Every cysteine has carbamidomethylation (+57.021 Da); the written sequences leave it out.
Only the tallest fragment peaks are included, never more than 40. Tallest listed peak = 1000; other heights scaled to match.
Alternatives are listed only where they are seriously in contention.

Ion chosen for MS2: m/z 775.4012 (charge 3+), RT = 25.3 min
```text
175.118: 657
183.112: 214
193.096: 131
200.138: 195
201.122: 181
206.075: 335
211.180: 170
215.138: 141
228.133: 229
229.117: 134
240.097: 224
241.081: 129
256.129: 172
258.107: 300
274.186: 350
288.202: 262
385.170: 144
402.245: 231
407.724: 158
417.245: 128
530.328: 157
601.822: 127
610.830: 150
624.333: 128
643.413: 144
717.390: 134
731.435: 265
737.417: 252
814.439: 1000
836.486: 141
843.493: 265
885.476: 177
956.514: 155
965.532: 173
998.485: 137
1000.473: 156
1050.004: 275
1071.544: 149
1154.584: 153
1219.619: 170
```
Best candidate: [Acetyl]-SQLGDRLNVEVDAAPTVDLNR
Chance of being right: 40%
Runners-up: none of these (60%)
Measured neutral mass: 2323.182 Da
Peak labels:
m/z 175.118: y1
m/z 240.097: b2-H2O
m/z 241.081: b2-NH3
m/z 258.107: b2
m/z 402.245: y3
m/z 407.724: y7++
m/z 717.390: y6
m/z 814.439: y7
m/z 885.476: y8
m/z 956.514: y9
m/z 1071.544: y10
m/z 1154.584: b10

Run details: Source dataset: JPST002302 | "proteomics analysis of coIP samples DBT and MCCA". Derived from Mus musculus. Protease used: trypsin. Spectra were recorded on Q Exactive using HCD fragmentation.